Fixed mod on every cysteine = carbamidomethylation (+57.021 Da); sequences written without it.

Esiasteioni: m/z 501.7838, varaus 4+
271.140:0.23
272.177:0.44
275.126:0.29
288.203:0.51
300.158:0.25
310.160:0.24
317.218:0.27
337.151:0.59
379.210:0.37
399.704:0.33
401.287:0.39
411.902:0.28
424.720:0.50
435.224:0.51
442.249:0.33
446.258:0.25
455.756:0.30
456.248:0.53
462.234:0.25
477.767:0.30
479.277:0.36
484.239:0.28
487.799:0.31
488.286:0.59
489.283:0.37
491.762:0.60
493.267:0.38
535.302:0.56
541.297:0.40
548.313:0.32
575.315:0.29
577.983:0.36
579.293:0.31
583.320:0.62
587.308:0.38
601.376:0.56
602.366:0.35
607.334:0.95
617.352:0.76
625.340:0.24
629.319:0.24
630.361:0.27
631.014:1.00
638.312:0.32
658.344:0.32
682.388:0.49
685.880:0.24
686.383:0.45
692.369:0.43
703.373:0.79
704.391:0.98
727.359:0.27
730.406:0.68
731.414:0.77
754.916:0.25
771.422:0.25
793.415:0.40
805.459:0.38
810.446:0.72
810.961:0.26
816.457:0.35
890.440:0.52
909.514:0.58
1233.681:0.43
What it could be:
1. IAAQLHHPNIVQVHELGK, 99%
Monoisotopic mass: 2003.1065 Da; Precursor mass error: -0.2 ppm; Intensity explained: 34%; Observed mass: 2003.106 Da; Stretches of unproven order: A3-Q4, L5-H6, P8-N9, L16-K18
Ion assignments:
mz,ion
271.140,int AAQ
317.218,y3+
379.210,int QLH
411.902,y11+++
446.258,y4+
455.756,y16++++
491.762,b9++
548.313,b10++
583.320,y5+
607.334,y16+++
617.352,y11++
631.014,y17+++
682.388,y6+
685.880,y12++
771.422,b7+
793.415,y7-NH3+
810.446,y7+
810.961,y14++
909.514,y8+
1233.681,y11+

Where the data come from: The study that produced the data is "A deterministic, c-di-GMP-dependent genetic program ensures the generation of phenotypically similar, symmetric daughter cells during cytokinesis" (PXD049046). The analysed material came from Myxococcus xanthus. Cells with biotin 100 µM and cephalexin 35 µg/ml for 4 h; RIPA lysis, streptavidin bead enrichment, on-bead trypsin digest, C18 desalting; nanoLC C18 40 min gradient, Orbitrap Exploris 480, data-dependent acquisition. The sample: material: cells; treatment: biotin 100 µM and cephalexin 35 µg/ml; time: 4 h; medium: 1% CTT liquid medium; extract: streptavidin enrichment of biotinylated proteins, on-bead tryptic digest. The proteins underwent trypsin digestion. Acquisition details: instrument Orbitrap Exploris 480, fragmentation HCD.